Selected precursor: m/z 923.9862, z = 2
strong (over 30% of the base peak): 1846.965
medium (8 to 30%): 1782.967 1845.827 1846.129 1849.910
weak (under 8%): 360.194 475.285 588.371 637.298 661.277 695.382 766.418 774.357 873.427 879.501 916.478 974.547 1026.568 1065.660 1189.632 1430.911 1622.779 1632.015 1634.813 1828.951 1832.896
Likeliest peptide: VIM(ox)NYHVGETVLSLQK (confidence 90%)
Modifications: oxidation on M3
Chemical formula: C82H135N21O25S
Theoretical neutral mass: 1845.9659 Da
Precursor error: -4.3 ppm
Intensity explained: 55%
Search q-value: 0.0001
Source protein: Splicing factor 3B subunit 3 (Sf3b3, Q921M3)
Species: Mus musculus
Peptide ends: one end was not made by the enzyme
Assigned peaks: y4+ (475.285) | y5+ (588.371) | y9+ (974.547) | y14+ (1634.813) | b3+ (360.194) | b5+ (637.298) | b6+ (774.357) | b7+ (873.427) | prec+ (1846.965)

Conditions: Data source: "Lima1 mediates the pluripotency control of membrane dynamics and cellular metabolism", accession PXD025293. Species sampled: Mus musculus. Sample details: treatment: proximity-dependent biotinylation of Lima1 interactors; extract: anti-biotin antibody enrichment of biotinylated peptides. Cleavage enzyme: trypsin. The mass spectrometer was timsTOF Pro. Peaks come from MaxQuant's processed lists, in which most multiply charged fragments are given as 1+.